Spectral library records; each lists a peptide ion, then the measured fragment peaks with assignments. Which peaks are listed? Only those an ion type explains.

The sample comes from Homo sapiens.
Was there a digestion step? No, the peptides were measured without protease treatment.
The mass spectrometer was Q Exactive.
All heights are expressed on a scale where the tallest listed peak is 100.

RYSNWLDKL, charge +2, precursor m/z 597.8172
84.081 / 100% Imm-K-NH3, 86.097 / 88% Imm-L/I, 935.432 / 55% b7, 136.076 / 40% Imm-Y, 707.325 / 33% b5, 792.414 / 30% a6
159.092 / 28% Imm-W, 820.410 / 25% b6, 679.330 / 23% a5, 521.247 / 20% b4, 260.196 / 19% y2, 1194.632 / 19% precursor
87.056 / 7% Imm-N, 132.102 / 7% y1, 375.224 / 6% y3, 112.087 / 6% Imm-R-NH3, 918.403 / 6% b7-NH3, 243.170 / 5% y2-NH3
101.108 / 4% Imm-K, 88.040 / 3% Imm-D, 345.652 / 3% b5-NH3^2, 345.161 / 3% b5-H2O^2, 357.213 / 3% y3-H2O
Confidence in the match: secure

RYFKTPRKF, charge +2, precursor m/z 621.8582
1242.708 / 100% precursor, 1077.631 / 17% b8, 120.081 / 7% Imm-F, 949.535 / 6% b7, 1060.599 / 6% b8-NH3, 1086.602 / 5% y8
112.087 / 5% Imm-R-NH3, 923.546 / 4% y7, 932.509 / 3% b7-NH3, 294.181 / 3% y2, 303.145 / 2% b2-NH3, 547.333 / 2% y4
696.379 / 2% b5, 776.478 / 2% y6, 136.076 / 2% Imm-Y, 530.308 / 1% y4-NH3, 648.379 / 1% y5, 678.371 / 1% b5-H2O
Confidence in the match: secure